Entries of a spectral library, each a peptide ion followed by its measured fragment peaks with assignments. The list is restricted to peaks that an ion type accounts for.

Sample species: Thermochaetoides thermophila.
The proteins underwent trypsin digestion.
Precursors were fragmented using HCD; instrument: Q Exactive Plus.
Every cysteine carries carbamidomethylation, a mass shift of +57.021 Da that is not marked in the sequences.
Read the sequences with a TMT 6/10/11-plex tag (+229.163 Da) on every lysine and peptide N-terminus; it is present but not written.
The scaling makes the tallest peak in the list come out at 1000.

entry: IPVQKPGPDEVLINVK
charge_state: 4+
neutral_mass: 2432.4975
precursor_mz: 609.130
MZ: [228.134,230.170,315.259,343.253,367.160,376.275,475.343,496.203,512.849,539.376,572.360,589.386,595.271,682.444,685.444,695.926,702.470,760.447,809.981,815.553,866.523,923.065]
height: [45,215,85,357,82,638,305,184,1000,48,127,893,58,94,85,220,323,928,998,91,586,63]
assignment: ["int VQ","whole tag","a1","b1","int PGPD","y1","y2","int PGPDE","b5++","b3","y3-NH3","y3","int PGPDEV","int PVQK","y4-NH3","b9++","y4","b10++","b11++","y5","b12++","b13++"]
How sure: 99%